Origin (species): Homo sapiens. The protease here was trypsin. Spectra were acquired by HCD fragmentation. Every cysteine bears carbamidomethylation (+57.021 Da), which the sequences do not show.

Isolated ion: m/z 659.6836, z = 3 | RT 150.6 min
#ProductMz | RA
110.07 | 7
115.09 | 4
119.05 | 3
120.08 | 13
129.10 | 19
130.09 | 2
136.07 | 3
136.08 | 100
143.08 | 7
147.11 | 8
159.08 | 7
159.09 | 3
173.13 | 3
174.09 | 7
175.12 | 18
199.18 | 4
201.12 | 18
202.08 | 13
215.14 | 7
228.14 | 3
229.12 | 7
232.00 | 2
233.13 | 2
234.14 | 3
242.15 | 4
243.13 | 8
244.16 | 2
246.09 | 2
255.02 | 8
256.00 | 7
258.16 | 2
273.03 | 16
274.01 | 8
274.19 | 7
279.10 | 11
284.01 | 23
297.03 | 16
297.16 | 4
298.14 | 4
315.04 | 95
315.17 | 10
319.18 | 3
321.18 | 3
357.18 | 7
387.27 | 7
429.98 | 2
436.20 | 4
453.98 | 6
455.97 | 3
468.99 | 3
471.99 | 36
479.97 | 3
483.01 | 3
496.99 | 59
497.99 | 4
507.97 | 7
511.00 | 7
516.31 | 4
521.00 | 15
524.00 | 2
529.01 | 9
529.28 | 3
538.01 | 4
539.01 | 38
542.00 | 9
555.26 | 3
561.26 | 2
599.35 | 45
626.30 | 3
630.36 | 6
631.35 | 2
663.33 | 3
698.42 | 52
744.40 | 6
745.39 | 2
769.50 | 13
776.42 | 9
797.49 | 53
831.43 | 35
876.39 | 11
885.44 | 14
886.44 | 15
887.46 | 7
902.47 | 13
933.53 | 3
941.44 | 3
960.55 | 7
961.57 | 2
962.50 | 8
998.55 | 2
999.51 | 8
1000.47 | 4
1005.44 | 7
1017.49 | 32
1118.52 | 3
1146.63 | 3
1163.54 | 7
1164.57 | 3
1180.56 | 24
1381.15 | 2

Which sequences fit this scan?
TRIIDVVYN(+0.98)ASNNELVR
Confidence: 0.99

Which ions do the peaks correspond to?
136.08: imm Y | 797.49: b7 | 698.42: b6 | 599.35: b5 | 831.43: y7 | 1017.49: y9 | 1180.56: y10 | 175.12: y1 | 886.44: y8-NH3 M+1 | 885.44: y8-NH3 | 902.47: y8 | 769.50: a7 | 960.55: b8 | 274.19: y2 | 387.27: y3 | 1163.54: y10-NH3 | 357.18: int. NEL | 630.36: y5 | 744.40: y6 | 516.31: y4 | 1000.47: y9-NH3 | 529.28: b9-H2O++ | 1146.63: b10 | 258.16: b2

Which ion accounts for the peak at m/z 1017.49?
Ion y9 is the peak at m/z 1017.49: the last 9 residues (NASNNELVR), charge 1+.

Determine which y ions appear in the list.
y1, y2, y3, y4, y5, y6, y7, y8, y9 and y10.

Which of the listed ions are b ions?
b2, b5, b6, b7, b8 and b10.